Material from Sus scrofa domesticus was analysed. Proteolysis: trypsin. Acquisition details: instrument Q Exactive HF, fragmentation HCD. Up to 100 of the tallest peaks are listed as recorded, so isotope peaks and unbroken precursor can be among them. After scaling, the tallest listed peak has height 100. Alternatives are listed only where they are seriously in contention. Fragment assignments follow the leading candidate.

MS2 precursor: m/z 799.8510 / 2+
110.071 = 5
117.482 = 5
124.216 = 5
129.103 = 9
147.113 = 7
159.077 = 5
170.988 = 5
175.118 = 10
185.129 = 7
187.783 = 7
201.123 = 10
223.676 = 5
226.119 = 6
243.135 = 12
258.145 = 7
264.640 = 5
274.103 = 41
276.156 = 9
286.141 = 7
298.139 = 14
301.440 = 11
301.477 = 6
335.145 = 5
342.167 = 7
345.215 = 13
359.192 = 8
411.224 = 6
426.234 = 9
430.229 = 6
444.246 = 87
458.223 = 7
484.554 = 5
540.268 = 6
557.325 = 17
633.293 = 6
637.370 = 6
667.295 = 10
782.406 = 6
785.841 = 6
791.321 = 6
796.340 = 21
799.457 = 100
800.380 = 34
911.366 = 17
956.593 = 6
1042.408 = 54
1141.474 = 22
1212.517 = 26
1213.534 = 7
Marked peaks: 175.118 y(1), 335.145 y(2), 667.295 y(5), 796.340 y(6), 911.366 y(7), 1042.408 y(8), 1141.474 y(9), 1212.517 y(10), 159.077 b(2), 274.103 b(3), 458.223 b(5), 430.229 a(5), 286.141 int. GDI
Likeliest peptide: TGDIAVMDEQGFC(+57.02)R
Chance of being right: 99%
Mods: carbamidomethylation on C13
Elemental formula: C65H103N19O24S2
Calculated monoisotopic mass: 1597.6865 Da
Precursor mass error: +0.6 ppm
Backbone bonds with an ion: 10 of 13
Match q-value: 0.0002
Observed mass: 1597.687 Da
Order not shown by the fragments: T1-G2, Q10-F12